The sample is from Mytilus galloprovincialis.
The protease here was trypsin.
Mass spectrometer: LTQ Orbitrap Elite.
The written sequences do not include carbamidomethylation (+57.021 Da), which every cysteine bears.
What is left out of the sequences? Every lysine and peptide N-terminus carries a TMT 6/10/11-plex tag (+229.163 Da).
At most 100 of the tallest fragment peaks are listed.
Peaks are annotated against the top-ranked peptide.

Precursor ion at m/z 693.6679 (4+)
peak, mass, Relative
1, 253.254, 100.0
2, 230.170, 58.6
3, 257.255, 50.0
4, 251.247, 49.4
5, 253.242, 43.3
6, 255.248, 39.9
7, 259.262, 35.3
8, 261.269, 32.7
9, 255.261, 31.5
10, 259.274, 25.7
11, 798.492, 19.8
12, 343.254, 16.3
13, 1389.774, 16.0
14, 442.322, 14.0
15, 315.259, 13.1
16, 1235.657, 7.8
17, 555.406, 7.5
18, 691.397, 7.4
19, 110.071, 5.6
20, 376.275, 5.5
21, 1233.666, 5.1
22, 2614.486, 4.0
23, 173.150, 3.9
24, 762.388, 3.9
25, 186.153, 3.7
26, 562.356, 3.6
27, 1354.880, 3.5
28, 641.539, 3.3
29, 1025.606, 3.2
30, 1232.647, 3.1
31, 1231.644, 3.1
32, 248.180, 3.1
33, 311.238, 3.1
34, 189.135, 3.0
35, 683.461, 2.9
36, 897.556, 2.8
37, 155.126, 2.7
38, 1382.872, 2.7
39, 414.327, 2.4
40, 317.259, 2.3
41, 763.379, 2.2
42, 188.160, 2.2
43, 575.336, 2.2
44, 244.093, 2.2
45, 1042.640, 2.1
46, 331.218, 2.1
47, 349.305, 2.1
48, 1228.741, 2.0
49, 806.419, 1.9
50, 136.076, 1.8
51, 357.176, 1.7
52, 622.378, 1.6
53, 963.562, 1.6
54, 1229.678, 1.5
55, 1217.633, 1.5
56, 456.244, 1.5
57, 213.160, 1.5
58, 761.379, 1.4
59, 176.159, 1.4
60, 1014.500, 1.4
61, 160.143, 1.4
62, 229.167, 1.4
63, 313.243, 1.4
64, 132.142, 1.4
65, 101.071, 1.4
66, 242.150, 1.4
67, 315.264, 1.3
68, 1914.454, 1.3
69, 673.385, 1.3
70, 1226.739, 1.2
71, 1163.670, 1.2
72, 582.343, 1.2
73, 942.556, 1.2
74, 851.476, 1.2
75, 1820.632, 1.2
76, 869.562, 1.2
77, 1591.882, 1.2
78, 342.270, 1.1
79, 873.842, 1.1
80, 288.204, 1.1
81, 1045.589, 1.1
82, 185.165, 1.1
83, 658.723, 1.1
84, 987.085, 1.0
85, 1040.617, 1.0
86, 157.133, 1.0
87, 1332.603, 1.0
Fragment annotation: 101.071 (imm Q) | 230.170 (whole tag) | 315.259 (a1) | 343.254 (b1) | 376.275 (y1) | 414.327 (a2) | 442.322 (b2) | 555.406 (b3) | 562.356 (y2) | 582.343 (y5++) | 658.723 (y10+++) | 673.385 (y3-H2O) | 683.461 (b4) | 691.397 (y3) | 798.492 (b5) | 806.419 (y4) | 869.562 (a6) | 897.556 (b6) | 1025.606 (b7) | 1163.670 (y5) | 1354.880 (a8) | 1382.872 (b8) | 1389.774 (y7)
Peptide call: IVLQDVQKPEKDEWK
Reliability: very high, 99%
Mods: only the fixed ones | Monoisotopic mass: 2770.6404 Da | Precursor error: +0.7 ppm | Matched intensity: 26% | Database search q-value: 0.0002 | Taxon: Mytilus galloprovincialis | Observed mass: 2770.642 Da